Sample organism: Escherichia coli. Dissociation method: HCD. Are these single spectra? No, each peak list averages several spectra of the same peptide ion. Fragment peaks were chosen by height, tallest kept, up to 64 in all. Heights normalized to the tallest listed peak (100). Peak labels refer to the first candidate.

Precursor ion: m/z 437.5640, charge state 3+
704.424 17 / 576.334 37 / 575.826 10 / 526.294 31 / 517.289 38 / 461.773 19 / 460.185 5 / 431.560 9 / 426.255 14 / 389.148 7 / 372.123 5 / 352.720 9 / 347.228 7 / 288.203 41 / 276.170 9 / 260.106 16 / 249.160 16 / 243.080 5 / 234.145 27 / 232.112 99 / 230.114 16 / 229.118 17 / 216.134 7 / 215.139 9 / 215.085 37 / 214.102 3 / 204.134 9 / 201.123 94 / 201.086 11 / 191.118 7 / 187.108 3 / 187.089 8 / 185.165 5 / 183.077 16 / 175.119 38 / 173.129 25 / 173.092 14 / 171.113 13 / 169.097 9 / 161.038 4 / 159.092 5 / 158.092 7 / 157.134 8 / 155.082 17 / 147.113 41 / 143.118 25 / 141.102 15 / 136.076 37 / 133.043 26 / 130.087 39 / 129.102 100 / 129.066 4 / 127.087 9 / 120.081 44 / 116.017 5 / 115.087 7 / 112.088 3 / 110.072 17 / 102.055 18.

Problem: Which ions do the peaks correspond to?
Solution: 102.055: E immonium, 120.081: F immonium, 129.102: y1-H2O, 130.087: y1-NH3, 133.043: a1, 147.113: y1, 173.092: int(EA-CO), 173.129: int(IS-CO), 183.077: int(EA-H2O), 201.086: int(EA), 201.123: int(IS), 216.134: y2-H2O, 229.118: int(VE), 230.114: int(TQ), 232.112: a2, 234.145: y2, 260.106: b2, 276.170: int(FK), 347.228: y3, 352.720: y6++, 389.148: b3, 426.255: y7++, 431.560: parent-H2O+++, 460.185: b4, 461.773: y8++, 517.289: y9-H2O++, 526.294: y9++, 575.826: y10++, 576.334: y5, 704.424: y6

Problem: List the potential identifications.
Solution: C(+57.02)VEAFKTQISK
Confidence: high

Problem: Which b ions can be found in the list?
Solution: b2, b3 and b4.

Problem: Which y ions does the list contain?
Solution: y1, y2, y3, y5, y6, y7, y8, y9 and y10.

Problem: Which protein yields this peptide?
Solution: Ribosome-recycling factor (frr, P0A805), residues 16 to 26.

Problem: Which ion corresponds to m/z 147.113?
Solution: For m/z 147.113, the assignment is y1: the last residue (K), charge 1+.